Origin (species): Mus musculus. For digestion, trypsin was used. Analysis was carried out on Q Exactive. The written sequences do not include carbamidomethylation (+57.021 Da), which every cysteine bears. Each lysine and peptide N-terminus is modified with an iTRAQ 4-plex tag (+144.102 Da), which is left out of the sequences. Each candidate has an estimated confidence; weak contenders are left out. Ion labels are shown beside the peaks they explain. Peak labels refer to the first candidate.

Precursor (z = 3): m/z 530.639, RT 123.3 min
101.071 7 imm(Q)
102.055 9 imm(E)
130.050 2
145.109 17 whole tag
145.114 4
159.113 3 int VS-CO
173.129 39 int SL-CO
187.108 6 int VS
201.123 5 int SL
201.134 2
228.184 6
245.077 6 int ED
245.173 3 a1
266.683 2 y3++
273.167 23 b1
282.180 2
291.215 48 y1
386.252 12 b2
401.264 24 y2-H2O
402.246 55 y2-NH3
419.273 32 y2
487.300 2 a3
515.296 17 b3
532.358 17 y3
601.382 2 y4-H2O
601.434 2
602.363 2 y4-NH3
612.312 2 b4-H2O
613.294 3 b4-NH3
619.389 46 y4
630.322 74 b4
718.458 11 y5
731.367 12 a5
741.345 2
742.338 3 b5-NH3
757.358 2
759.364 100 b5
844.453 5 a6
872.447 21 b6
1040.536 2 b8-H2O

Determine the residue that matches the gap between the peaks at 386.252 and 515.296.
Delta = 129.044; match: glutamate (E) (residue mass 129.043).

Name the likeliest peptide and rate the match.
QLEDELVSLQK (prob. 0.99)

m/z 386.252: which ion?
It is b2 at m/z 386.252: the first 2 residues (QL), charge 1+.

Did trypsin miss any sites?
None were missed.